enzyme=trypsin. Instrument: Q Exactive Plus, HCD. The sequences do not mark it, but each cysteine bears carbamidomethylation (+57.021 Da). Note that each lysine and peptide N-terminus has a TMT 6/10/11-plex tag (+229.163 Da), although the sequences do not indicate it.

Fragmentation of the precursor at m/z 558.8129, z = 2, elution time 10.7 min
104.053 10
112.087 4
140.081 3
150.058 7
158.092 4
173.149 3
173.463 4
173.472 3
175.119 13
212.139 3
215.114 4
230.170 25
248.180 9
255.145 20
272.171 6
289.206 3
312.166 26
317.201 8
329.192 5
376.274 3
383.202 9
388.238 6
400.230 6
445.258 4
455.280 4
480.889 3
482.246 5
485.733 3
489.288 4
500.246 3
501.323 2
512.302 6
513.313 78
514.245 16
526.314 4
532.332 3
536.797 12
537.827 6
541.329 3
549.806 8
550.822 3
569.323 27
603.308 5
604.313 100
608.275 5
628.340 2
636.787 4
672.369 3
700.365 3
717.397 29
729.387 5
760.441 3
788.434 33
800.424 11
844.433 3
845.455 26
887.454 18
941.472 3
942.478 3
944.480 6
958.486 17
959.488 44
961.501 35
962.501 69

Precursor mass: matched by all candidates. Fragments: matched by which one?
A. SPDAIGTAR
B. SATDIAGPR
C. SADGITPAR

B fits best.

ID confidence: near certain, 99%
Peak identities: {"imm R-17": 112.087, "y1-17": 158.092, "y1": 175.119, "intact tag": 230.170, "y2-17": 255.145, "y2": 272.171, "a1": 289.206, "y3-17": 312.166, "b1": 317.201, "y3": 329.192, "y4-17": 383.202, "b2": 388.238, "y4": 400.230, "b3": 489.288, "y5": 513.313, "precursor-18^2": 549.806, "b4": 604.313, "y6": 628.340, "b5": 717.397, "y7": 729.387, "a6": 760.441, "b6": 788.434, "y8": 800.424, "b7": 845.455}